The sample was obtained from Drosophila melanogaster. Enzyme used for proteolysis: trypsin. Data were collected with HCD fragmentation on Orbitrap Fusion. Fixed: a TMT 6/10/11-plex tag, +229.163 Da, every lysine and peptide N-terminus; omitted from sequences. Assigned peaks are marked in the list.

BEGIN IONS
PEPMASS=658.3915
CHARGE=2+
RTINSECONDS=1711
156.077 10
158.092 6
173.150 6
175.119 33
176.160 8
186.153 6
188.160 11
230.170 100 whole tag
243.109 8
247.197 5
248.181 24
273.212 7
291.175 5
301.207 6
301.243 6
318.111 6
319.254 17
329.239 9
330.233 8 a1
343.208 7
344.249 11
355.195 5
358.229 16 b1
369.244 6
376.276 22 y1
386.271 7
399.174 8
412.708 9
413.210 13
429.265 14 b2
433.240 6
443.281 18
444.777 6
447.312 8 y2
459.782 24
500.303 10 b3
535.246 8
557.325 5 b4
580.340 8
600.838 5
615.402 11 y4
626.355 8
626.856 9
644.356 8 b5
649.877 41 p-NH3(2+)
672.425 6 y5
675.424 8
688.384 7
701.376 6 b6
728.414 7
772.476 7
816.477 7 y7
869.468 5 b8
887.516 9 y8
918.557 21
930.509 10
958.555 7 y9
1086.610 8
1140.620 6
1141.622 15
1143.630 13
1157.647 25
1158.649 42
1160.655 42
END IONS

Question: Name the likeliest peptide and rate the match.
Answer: QAAGSGPAAK
Certainty: 99%

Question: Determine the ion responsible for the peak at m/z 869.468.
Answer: m/z 869.468 = b8; the first 8 residues (QAAGSGPA), charge 1+.